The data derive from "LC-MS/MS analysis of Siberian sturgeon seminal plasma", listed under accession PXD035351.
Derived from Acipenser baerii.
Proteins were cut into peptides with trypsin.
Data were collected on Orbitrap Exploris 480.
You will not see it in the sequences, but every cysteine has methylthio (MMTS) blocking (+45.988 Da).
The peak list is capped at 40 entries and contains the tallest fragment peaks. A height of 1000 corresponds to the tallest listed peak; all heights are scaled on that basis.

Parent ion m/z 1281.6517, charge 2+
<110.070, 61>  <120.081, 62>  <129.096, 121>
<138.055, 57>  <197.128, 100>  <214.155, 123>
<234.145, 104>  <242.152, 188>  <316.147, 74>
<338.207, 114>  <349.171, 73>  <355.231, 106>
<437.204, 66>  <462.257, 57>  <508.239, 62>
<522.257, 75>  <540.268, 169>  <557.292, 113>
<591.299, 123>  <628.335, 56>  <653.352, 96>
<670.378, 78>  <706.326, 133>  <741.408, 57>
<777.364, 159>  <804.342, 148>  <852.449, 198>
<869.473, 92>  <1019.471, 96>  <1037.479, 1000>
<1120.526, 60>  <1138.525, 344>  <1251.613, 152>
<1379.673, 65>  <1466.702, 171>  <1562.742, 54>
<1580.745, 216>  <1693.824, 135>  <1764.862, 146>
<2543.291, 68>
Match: QLLSDLQALNSQLTPYADELN[Deamidated]SK (prob. 0.99)
PTMs: deamidation on N21; Molecular formula: C111H180N28O41; Mass error: +1.1 ppm; Share of listed intensity explained: 81%; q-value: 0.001; From protein: Apolipoprotein A-IV (apoeb, A0AAD8CTK5); Position in protein: 106-128; Neutral mass: 2561.289 Da
Fragment ions: 214.16 [a2], 234.15 [y2], 242.15 [b2], 338.21 [b3-NH3], 349.17 [y3], 355.23 [b3], 462.26 [y4], 540.27 [b5-NH3], 557.29 [b5], 591.30 [y5], 653.35 [b6-NH3], 670.38 [b6], 706.33 [y6], 777.36 [y7], 852.45 [b8-NH3], 869.47 [b8], 1019.47 [y9-H2O], 1037.48 [y9], 1120.53 [y10-H2O], 1138.53 [y10], 1251.61 [y11], 1379.67 [y12], 1466.70 [y13], 1562.74 [y14-H2O], 1580.75 [y14], 1693.82 [y15], 1764.86 [y16]